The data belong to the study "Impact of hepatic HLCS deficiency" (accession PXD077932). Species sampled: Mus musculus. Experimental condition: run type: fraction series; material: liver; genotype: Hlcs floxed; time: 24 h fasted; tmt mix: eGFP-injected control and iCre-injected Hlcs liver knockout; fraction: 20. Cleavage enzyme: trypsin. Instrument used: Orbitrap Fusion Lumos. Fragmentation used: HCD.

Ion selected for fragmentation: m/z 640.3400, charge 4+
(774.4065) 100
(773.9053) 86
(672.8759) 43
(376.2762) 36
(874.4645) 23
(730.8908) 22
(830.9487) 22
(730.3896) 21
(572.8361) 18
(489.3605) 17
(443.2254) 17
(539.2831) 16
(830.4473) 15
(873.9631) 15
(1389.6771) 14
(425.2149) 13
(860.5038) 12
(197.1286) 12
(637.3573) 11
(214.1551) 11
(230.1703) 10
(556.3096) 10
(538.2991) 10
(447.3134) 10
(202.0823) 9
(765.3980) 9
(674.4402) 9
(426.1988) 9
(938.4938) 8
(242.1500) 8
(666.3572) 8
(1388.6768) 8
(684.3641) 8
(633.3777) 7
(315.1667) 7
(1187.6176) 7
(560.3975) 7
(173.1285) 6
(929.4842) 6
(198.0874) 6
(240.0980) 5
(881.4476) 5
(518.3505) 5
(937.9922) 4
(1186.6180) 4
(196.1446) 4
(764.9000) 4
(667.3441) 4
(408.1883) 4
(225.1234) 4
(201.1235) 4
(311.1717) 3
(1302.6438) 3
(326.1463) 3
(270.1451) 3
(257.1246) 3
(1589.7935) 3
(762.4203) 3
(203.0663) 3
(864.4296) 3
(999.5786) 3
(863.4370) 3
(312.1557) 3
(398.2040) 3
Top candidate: QISNLQQSISDAEQRGENALK(+229.16) - secure, 99%
Chemical formula: C103[13C]4H181N32[15N]O39
Calculated monoisotopic mass: 2557.3299 Da
Share of listed intensity explained: 86%
Assignments: 774.4065: y12^2 M+1, 773.9053: y12^2, 672.8759: y10^2, 376.2762: y1, 874.4645: y14^2 M+1, 730.8908: y11^2 M+1, 830.9487: y13^2 M+1, 730.3896: y11^2, 572.8361: y8^2, 489.3605: y2, 443.2254: b4, 539.2831: b5-NH3, 830.4473: y13^2, 873.9631: y14^2, 425.2149: b4-H2O, 860.5038: y6, 637.3573: y9^2, 214.1551: a2, 230.1703: tag ion, 556.3096: b5, 538.2991: b5-H2O, 202.0823: int. SN, 765.3980: y12-NH3^2, 674.4402: y4, 426.1988: b4-NH3, 938.4938: y15^2 M+1, 242.1500: b2, 666.3572: b6-H2O, 684.3641: b6, 315.1667: int. ISN, 560.3975: y3, 173.1285: int. IS-CO, 929.4842: y15-NH3^2, 881.4476: b8-H2O, 937.9922: y15^2, 764.9000: y12-H2O^2, 667.3441: b6-NH3, 225.1234: b2-NH3, 201.1235: int. IS, 311.1717: b3-H2O, 257.1246: int. QQ, 203.0663: int. SD, 999.5786: y7-NH3, 312.1557: b3-NH3